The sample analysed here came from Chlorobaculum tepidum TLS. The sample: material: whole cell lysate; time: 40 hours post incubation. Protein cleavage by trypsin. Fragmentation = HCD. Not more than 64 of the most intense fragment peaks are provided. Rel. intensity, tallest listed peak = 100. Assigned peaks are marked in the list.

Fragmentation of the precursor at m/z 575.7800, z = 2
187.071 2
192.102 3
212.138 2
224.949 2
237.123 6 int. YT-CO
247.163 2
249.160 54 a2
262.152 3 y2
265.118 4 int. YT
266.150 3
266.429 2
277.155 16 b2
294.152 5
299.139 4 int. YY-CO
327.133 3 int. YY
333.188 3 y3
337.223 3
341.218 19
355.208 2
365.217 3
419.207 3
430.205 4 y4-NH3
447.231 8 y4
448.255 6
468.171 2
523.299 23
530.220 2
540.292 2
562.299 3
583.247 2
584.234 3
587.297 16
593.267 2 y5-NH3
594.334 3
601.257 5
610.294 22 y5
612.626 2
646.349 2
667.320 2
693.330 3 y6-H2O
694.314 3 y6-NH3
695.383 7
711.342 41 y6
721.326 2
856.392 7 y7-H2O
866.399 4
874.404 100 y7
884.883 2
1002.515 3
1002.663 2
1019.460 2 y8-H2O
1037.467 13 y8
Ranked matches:
1. LYYTYNASR - 0.99
PTMs: none
Precursor error: -0.0 ppm
Matched intensity: 68%
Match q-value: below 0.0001
Protein match: Ferric siderophore receptor, putative, TonB receptor family (CT1953, Q8KB41)
Residues the ladder does not order: S8-R9